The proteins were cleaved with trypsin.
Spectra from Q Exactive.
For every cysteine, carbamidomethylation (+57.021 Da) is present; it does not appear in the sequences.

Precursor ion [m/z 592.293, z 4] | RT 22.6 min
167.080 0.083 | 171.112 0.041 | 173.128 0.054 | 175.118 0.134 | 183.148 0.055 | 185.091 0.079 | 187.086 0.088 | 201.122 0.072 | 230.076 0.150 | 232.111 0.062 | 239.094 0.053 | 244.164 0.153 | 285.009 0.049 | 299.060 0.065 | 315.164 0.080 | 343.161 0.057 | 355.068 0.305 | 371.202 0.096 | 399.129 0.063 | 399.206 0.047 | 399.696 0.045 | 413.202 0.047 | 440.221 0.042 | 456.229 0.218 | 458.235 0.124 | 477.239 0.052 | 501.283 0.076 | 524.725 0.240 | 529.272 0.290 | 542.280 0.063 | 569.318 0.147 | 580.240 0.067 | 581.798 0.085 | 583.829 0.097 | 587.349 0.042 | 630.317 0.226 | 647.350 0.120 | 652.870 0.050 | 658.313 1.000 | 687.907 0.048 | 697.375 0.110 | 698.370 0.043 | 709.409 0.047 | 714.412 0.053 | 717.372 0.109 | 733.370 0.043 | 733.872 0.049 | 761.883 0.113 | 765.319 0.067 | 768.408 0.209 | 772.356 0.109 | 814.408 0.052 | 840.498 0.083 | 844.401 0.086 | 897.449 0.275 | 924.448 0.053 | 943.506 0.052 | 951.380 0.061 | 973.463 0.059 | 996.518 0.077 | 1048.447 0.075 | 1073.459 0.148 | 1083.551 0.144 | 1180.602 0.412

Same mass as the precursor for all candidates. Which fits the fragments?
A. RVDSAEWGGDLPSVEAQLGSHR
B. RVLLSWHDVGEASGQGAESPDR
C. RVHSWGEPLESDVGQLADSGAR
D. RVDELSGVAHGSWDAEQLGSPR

A: RVDSAEWGGDLPSVEAQLGSHR. The counts of b and y ions that match are 19 for A, 1 for B, 1 for C and 2 for D.

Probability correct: 0.99
Annotation: 167.080 is int(PS-H2O) | 171.112 is int(LG) | 175.118 is y1 | 185.091 is int(PS) | 230.076 is int(GGD) | 343.161 is int(GGDL) | 371.202 is b3 | 399.206 is y3 | 413.202 is int(DLPS) | 440.221 is b4-H2O | 456.229 is y4 | 458.235 is b4 | 529.272 is b5 | 542.280 is y10 2+ | 569.318 is y5 | 581.798 is y11-H2O 2+ | 630.317 is a6 | 647.350 is y12 2+ | 658.313 is b6 | 697.375 is y6 | 733.370 is y14 2+ | 733.872 is y14 2+ 13C | 761.883 is y15 2+ | 768.408 is y7 | 897.449 is y8 | 996.518 is y9 | 1073.459 is b10 | 1083.551 is y10 | 1180.602 is y11